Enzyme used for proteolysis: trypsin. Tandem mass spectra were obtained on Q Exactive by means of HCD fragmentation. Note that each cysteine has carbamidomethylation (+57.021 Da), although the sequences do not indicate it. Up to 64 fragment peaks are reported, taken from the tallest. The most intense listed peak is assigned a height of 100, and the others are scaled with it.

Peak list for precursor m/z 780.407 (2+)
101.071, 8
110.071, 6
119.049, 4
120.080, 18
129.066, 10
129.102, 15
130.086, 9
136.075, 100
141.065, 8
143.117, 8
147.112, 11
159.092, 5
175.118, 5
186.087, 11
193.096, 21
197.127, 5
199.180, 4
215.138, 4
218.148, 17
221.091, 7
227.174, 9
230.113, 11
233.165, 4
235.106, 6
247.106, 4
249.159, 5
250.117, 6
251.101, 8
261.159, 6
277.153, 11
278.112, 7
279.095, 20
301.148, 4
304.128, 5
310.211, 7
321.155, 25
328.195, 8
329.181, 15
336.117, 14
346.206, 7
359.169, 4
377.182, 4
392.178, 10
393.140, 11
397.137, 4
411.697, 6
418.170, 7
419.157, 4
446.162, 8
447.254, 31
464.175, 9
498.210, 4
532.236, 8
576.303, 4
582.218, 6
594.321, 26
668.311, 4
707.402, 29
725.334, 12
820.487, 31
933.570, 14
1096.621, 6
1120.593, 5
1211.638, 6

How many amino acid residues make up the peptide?
Its length is 14 residues.

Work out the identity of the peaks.
m/z 147.112: y(1) +K
m/z 218.148: y(2) +A
m/z 346.206: y(3) +Q
m/z 447.254: y(4) +T
m/z 594.321: y(5) +F
m/z 707.402: y(6) +L
m/z 820.487: y(7) +L
m/z 933.570: y(8) +L
m/z 129.066: b(2) +AG
m/z 186.087: b(3) +G
m/z 464.175: b(5) +YD
m/z 129.102: y(1)-H2O
m/z 130.086: y(1)-NH3
m/z 328.195: y(3)-H2O
m/z 329.181: y(3)-NH3
m/z 446.162: b(5)-H2O
m/z 101.071: a(2)
m/z 193.096: int GY-CO
m/z 199.180: int LL-CO
m/z 221.091: int GY
m/z 227.174: int LL
m/z 230.113: int TQ
m/z 233.165: int LF-CO
m/z 249.159: int YL-CO
m/z 251.101: int YD-CO
m/z 261.159: int LF
m/z 277.153: int YL
m/z 278.112: int GGY
m/z 279.095: int YD
m/z 301.148: int TQA
m/z 336.117: int GYD
m/z 359.169: int FTQ-H2O
m/z 377.182: int FTQ
m/z 392.178: int DYL
m/z 393.140: int GGYD
m/z 120.080: imm F
m/z 136.075: imm Y

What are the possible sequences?
AGGYDYLLLFTQAK (prob. 99%)